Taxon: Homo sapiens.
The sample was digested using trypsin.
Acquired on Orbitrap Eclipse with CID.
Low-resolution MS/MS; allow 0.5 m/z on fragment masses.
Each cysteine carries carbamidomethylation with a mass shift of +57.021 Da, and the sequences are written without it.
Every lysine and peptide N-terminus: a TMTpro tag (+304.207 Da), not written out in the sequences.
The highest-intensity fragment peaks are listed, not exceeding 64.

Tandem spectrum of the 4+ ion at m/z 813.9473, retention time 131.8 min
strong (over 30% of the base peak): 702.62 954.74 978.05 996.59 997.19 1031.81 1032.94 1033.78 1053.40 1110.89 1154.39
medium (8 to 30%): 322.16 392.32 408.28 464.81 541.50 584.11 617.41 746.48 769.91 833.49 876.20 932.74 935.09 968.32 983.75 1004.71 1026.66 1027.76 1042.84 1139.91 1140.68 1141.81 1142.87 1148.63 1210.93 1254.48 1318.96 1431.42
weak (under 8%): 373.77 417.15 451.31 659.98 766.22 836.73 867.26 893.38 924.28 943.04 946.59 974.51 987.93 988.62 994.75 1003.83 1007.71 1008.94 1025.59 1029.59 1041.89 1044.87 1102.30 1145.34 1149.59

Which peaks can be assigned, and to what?
y2	322.16
y3	451.31
y7++	584.11
y12++	876.20
y13++	932.74
y14++	968.32
y15++	996.59
y16++	1053.40
y16+++	702.62
y17++	1110.89
y18++	1154.39
y18+++	769.91
y19++	1210.93
y20++	1254.48
y21++	1318.96
y23++	1431.42
y23+++	954.74
b1	392.32
b3	617.41
b4	746.48
b4++	373.77
b5	833.49
b6	946.59
b8	1148.63
b21+++	935.09
b22+++	978.05
y18-H2O++	1145.34
b8 isotope	1149.59

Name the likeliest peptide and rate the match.
SPQESLSDLGAIESLRVPGKEEFR
Confidence in the match: 99%

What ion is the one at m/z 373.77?
That peak, m/z 373.77, is b4++: the first 4 residues (SPQE), charge 2+.